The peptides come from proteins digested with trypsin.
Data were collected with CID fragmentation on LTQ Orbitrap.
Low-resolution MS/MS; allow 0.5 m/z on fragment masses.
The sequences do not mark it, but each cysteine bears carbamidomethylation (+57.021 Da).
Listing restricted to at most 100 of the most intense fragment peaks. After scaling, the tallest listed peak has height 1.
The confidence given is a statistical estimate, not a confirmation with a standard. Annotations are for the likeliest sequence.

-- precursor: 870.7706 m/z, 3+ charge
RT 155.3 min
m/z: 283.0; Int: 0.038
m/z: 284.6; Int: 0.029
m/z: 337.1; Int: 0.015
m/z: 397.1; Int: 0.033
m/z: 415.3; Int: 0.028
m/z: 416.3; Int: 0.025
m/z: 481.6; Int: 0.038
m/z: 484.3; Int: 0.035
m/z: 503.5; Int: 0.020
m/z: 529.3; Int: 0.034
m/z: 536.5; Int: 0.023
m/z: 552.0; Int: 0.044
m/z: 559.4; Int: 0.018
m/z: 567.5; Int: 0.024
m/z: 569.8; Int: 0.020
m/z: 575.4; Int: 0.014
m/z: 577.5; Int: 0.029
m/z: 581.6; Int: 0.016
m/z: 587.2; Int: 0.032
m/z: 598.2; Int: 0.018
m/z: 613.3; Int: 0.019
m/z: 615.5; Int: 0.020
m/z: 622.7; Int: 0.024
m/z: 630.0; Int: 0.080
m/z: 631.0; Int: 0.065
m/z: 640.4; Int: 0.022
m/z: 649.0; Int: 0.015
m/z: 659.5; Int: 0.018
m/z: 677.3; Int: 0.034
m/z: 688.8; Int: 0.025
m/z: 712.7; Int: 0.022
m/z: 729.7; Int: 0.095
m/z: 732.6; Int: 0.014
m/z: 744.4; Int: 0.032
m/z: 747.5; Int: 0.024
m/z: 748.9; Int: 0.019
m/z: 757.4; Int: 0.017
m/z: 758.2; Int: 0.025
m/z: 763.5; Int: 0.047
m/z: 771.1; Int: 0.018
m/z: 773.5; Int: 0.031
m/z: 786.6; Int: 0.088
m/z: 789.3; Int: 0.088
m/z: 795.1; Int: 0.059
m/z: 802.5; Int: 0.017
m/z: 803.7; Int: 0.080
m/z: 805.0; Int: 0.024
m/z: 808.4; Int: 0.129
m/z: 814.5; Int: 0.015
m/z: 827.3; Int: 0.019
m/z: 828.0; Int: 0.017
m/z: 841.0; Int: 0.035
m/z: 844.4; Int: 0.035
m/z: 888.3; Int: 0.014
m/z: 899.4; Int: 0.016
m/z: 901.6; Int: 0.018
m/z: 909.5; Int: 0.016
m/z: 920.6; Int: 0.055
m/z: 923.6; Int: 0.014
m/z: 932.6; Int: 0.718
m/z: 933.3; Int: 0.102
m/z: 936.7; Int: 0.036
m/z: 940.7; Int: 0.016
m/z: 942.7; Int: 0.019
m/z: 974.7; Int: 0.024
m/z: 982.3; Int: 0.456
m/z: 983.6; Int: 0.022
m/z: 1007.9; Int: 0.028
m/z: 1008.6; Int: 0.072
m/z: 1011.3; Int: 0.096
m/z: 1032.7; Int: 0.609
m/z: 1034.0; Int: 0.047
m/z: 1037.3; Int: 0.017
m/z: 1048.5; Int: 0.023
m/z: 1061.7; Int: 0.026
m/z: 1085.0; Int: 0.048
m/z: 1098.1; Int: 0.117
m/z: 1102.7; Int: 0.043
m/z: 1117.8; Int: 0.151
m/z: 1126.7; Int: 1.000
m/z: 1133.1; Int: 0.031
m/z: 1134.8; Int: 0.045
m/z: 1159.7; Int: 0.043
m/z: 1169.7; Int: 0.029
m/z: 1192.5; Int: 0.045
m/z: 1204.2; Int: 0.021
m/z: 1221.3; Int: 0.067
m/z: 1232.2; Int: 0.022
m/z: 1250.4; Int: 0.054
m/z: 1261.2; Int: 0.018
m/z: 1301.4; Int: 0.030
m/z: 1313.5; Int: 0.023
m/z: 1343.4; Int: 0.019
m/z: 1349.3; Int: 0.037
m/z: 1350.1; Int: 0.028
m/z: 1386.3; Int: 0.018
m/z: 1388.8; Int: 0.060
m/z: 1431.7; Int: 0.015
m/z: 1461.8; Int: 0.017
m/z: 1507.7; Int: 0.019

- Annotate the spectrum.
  {"529.3": "b6-H2O", "747.5": "b8", "789.3": "y22-H2O^3", "844.4": "b9", "932.6": "y17^2", "982.3": "y18^2", "1032.7": "y19^2", "1098.1": "y20^2", "1102.7": "y10", "1117.8": "y21-H2O^2", "1126.7": "y21^2"}

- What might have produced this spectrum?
  1) GLGMGMTVPISFAVFPSDDGDLQKK (confident)

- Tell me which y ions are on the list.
  y10, y17, y18, y19, y20 and y21.

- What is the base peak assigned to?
  The peak at m/z 1126.7 is assigned to y21^2, which represents the last 21 residues (GMTVPISFAVFPSDDGDLQKK), charge 2+.